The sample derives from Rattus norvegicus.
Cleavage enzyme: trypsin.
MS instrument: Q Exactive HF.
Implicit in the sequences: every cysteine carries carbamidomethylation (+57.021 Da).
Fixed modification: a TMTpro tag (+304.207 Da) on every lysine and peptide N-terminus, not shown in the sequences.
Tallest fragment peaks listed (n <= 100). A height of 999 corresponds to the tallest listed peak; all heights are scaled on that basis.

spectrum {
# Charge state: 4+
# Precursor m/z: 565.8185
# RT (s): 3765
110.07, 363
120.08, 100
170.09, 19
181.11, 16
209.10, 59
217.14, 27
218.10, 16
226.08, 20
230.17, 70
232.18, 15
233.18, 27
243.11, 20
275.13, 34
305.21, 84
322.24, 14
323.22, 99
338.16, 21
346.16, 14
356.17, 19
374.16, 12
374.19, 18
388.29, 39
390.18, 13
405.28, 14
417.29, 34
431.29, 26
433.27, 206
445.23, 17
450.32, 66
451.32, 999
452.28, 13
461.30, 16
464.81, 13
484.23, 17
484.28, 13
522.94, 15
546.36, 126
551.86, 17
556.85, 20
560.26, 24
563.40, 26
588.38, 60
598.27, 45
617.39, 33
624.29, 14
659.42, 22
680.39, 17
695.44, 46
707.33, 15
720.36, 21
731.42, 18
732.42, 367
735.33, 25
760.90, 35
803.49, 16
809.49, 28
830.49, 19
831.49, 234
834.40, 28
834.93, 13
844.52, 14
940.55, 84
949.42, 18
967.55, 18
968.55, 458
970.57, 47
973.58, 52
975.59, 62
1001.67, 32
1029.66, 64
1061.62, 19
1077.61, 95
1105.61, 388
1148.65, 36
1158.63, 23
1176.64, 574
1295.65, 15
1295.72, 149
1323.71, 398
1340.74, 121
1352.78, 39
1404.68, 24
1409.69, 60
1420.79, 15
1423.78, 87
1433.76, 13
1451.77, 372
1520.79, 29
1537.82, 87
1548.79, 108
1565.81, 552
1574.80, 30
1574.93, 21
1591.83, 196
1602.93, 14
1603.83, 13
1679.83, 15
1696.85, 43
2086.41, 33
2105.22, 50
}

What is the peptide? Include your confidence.
QIADVHHAFQNMIK
Est. probability: 99%

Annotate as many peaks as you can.
451.32 = y1 | 695.44 = y3 | 809.49 = y4 | 433.27 = b1 | 546.36 = b2 | 617.39 = b3 | 732.42 = b4 | 831.49 = b5 | 968.55 = b6 | 1105.61 = b7 | 1176.64 = b8 | 1323.71 = b9 | 1451.77 = b10 | 1565.81 = b11 | 1696.85 = b12 | 1158.63 = b8-H2O | 1433.76 = b10-H2O | 1548.79 = b11-NH3 | 1679.83 = b12-NH3 | 405.28 = a1 | 803.49 = a5 | 940.55 = a6 | 1077.61 = a7 | 1148.65 = a8 | 1295.72 = a9 | 1423.78 = a10 | 1537.82 = a11 | 181.11 = HA-CO internal | 209.10 = HA internal | 243.11 = QN internal | 275.13 = HH internal | 346.16 = HHA internal | 356.17 = HAF internal | 374.19 = VHH internal | 390.18 = FQN internal | 445.23 = VHHA internal | 484.23 = HAFQ internal | 110.07 = imm H | 120.08 = imm F | 305.21 = whole tag

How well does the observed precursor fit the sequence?
The error is +0.2 ppm relative to the theoretical m/z of 565.8184.